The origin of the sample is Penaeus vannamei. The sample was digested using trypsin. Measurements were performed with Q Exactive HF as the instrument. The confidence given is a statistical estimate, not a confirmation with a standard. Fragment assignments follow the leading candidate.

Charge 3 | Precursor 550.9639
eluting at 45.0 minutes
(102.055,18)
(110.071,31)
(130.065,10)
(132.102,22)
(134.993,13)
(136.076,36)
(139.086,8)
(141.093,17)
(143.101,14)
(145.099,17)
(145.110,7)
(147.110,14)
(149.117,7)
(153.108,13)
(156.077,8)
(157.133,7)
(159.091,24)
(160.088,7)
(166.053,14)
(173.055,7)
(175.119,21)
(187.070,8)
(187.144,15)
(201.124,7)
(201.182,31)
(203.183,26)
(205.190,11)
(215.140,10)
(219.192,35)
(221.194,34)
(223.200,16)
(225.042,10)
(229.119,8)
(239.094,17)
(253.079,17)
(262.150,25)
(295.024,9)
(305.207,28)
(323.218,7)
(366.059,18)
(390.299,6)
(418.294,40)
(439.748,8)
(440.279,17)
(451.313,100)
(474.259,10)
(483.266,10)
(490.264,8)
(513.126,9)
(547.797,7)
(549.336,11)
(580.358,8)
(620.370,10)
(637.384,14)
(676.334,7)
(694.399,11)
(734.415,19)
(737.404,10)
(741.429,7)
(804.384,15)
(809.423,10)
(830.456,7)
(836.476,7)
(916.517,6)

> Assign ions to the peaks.
175.119 = y(1), 262.150 = y(2), 390.299 = a(1), 418.294 = b(1), 490.264 = y(4), 549.336 = b(2), 620.370 = b(3), 734.415 = b(4), 804.384 = y(8)

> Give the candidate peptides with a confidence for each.
[iTRAQ8plex]-IMANLGAADIDSR (confidence 99%)

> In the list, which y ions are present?
y1, y2, y4 and y8.

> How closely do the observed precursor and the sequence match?
The error is -0.9 ppm relative to the theoretical m/z of 550.9644.

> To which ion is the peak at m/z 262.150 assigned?
That peak, m/z 262.150, is y(2): the last 2 residues (SR), charge 1+.

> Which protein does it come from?
Splicing factor 3B subunit 1 (C7M84_005066, A0A423TIU1), residues 883 to 895.